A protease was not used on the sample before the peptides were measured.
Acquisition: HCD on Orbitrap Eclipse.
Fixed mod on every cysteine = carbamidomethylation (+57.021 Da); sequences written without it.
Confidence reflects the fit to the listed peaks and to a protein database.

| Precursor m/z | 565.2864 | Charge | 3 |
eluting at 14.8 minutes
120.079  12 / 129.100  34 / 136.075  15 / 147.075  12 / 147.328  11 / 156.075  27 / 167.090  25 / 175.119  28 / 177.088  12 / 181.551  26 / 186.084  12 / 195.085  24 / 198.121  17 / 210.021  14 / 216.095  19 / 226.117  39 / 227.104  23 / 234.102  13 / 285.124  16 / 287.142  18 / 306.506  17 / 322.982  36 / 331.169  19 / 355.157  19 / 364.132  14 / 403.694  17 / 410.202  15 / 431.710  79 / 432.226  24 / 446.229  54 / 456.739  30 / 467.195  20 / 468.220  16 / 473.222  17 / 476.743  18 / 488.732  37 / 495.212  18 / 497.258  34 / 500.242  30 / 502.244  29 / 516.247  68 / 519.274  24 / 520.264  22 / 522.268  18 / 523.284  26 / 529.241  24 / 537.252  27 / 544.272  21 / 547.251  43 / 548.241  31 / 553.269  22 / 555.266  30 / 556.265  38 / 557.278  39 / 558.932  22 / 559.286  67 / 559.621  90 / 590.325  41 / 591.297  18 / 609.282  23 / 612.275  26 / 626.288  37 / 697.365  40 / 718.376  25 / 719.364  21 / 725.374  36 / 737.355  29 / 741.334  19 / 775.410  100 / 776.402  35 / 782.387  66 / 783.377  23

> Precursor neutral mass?
1692.837 Da. Working: subtract the proton mass 1.00728 from the m/z, then multiply by 3.

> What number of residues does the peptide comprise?
It contains 17 residues.

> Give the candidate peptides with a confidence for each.
SSRHSGIGHGQASSAVR
Confidence: very strong, 99%

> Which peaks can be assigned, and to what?
147.075 a(2); 175.119 y(1); 331.169 b(3); 456.739 y(9)++; 488.732 b(10)++; 537.252 b(5)-H2O; 555.266 b(5); 559.286 precursor-H2O+++; 559.621 precursor-NH3+++; 590.325 y(6); 612.275 b(6); 718.376 y(7); 725.374 b(7); 775.410 y(8); 782.387 b(8)

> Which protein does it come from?
Filaggrin (FLG, P20930), residues 2016 to 2032.